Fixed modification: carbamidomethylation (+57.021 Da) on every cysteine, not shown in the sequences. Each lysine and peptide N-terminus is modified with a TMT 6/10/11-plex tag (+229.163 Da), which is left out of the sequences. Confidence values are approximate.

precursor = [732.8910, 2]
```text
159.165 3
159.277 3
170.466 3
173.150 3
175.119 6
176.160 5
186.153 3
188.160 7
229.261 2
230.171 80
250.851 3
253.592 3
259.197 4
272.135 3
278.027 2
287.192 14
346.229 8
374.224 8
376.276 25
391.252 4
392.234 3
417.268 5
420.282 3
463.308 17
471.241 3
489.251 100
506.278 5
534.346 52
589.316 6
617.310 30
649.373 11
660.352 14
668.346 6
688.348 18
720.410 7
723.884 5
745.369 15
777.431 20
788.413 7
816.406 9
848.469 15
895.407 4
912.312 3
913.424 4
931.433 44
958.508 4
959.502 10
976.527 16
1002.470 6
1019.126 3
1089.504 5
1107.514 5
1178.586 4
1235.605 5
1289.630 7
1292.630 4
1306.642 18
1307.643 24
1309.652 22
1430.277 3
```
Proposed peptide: GSDQAGADASK, 0.99
Modified residues: only the fixed ones | Calculated monoisotopic mass: 1463.7622 Da | Precursor error: +3.6 ppm | Cleavages seen: 10 of 10 | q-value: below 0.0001 | From protein: Band 4.1-like protein 2 (Epb41l2, O70318) | Residues: 14-24 | Organism: Mus musculus | Measured neutral mass: 1463.767 Da | Order not shown by the fragments: none
Annotated peaks: 230.171 intact tag, 259.197 a1, 287.192 b1, 346.229 a2, 374.224 b2, 376.276 y1, 463.308 y2, 471.241 b3-H2O, 489.251 b3, 534.346 y3, 589.316 a4, 617.310 b4, 649.373 y4, 660.352 a5, 688.348 b5, 720.410 y5, 723.884 p-H2O++, 745.369 b6, 777.431 y6, 788.413 a7, 816.406 b7, 848.469 y7, 913.424 b8-H2O, 931.433 b8, 958.508 y8-H2O, 959.502 y8-NH3, 976.527 y8, 1002.470 b9, 1089.504 b10, 1178.586 y10

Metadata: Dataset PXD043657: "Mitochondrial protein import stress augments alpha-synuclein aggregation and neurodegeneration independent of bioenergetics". The sample is from Mus musculus. Recorded for this sample: material: spinal cord, Triton X-100 insoluble fraction; extract: 0.5% Triton X-100 insoluble fraction. Enzyme: trypsin. Instrument | Orbitrap Fusion Lumos.